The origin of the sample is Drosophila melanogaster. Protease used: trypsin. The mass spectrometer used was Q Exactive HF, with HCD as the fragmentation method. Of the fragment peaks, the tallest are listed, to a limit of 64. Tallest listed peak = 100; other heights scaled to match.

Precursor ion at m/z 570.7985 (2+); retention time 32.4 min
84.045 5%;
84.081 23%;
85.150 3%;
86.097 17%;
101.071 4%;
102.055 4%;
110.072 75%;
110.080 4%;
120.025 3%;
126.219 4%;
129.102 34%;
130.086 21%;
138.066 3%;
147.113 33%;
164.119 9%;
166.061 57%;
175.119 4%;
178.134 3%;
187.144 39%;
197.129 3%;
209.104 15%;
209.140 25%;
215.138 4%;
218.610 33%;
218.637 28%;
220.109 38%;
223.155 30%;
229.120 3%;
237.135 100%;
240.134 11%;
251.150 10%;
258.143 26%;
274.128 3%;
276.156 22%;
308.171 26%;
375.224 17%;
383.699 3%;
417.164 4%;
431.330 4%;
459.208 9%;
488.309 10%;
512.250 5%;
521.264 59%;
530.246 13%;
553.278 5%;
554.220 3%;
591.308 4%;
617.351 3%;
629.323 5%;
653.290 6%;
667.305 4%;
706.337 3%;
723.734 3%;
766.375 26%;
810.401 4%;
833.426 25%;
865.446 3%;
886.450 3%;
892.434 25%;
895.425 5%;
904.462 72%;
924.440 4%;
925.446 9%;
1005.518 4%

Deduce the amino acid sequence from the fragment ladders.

Precursor record: m/z 570.7985 | charge 2+ | neutral mass 1139.582 Da.

Reading the y ions from the C-terminus, with water plus a proton (19.018) as the start:
y1 147.113: +128.095 = K
y2 276.156: +129.043 = E
y3 375.224: +99.068 = V
y4 488.309: +113.085 = L/I
y5 617.351: +129.042 = E
y7 833.426: +216.075 = perhaps D + T, or E + S (order unknown)
y8 904.462: +71.036 = A
Delta mass, final y ion to intact peptide (MH+): 236.13 = perhaps H + V (order unknown)

We read the b series from the N-terminus, starting from a proton (1.007):
b2 237.135: +236.128 = perhaps H + V (order unknown)
b3 308.171: +71.036 = A
b 653.290: +345.119 = a stretch that the mass alone does not identify
b 766.375: +113.085 = L/I
b 865.446: +99.071 = V
Between the last b ion and the whole peptide (MH+ - H2O): 257.13 = perhaps A + W, or E + K, or R + T (order unknown)

These singly charged ions give only part of the sequence: [236.128]A[216.075]ELVEK. L is written for L/I.

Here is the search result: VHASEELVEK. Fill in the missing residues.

236.128 = VH (calculated 236.127)
216.075 = SE (calculated 216.075)
Calculated mass 1139.582 Da; observed 1139.582 Da.

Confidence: 99%
Explained peaks: 147.11 is y1, 276.16 is y2, 375.22 is y3, 488.31 is y4, 617.35 is y5, 833.43 is y7, 904.46 is y8, 521.26 is y9^2, 237.14 is b2, 308.17 is b3, 653.29 is b6, 766.38 is b7, 865.45 is b8, 129.10 is y1-18, 130.09 is y1-17, 258.14 is y2-18, 886.45 is y8-18, 209.14 is a2, 209.10 is internal HA, 229.12 is internal VE, 417.16 is internal ASEE, 459.21 is internal SEEL, 84.05 is E-18 immonium, 84.08 is K-17 immonium, 86.10 is L/I immonium, 102.06 is E immonium, 110.07 is H immonium